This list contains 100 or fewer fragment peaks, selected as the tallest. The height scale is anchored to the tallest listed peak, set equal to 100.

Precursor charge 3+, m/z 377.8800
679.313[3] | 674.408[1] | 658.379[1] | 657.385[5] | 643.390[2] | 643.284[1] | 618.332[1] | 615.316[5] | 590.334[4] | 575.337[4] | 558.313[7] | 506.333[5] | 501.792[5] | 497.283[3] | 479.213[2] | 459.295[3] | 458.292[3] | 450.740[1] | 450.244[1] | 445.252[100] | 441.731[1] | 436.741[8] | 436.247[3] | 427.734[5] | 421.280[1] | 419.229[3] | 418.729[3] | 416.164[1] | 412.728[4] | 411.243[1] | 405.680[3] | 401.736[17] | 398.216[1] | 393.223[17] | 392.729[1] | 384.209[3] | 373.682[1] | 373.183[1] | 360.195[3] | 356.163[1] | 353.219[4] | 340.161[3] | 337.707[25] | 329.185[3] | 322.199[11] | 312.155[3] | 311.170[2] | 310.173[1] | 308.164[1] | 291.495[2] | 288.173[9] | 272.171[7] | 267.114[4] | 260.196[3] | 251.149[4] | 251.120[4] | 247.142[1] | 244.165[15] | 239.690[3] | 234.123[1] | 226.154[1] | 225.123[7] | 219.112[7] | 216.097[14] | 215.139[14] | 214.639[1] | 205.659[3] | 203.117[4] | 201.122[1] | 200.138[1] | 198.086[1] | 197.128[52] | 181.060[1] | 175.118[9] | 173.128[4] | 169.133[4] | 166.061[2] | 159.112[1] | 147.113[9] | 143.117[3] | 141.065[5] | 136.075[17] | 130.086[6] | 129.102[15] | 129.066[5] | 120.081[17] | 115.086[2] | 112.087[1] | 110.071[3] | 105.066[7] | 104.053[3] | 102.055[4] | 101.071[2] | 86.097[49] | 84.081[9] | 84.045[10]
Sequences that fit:
- ELSQVFRPR: 99%
Elemental formula: C50H82N16O14
Calculated mass: 1130.6196 Da
Mass error: -1.3 ppm
Intensity explained: 55%
Backbone bonds with an ion: 8 of 8
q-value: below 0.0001
Taxon: Nasonia vitripennis
Residues whose order the peaks leave open: none
Matched peaks:
- imm(E-H2O), 84.045
- imm(L/I), 86.097
- imm(Q), 101.071
- a1, 102.055
- imm(R-NH3), 112.087
- imm(F), 120.081
- int(LS-CO), 173.128
- y1, 175.118
- int(SQ-H2O), 198.086
- int(LS), 201.122
- y3 2+, 214.639
- a2, 215.139
- int(SQ), 216.097
- b2-H2O, 225.123
- int(VF), 247.142
- y2, 272.171
- y4 2+, 288.173
- b3-H2O, 312.155
- y5 2+, 337.707
- y6-NH3 2+, 393.223
- y6 2+, 401.736
- y3-NH3, 411.243
- y7-H2O 2+, 436.247
- y7-NH3 2+, 436.741
- y7 2+, 445.252
- y8 2+, 501.792
- y4-NH3, 558.313
- y4, 575.337
- y5-NH3, 657.385
- y5, 674.408

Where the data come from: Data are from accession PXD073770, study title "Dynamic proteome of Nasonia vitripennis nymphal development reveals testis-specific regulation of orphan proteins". The sample was prepared from Nasonia vitripennis. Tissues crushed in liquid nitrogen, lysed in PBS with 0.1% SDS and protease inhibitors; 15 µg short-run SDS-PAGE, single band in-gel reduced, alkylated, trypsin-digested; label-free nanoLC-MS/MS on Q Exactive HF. The digest was prepared with trypsin. Spectra were acquired on Q Exactive HF.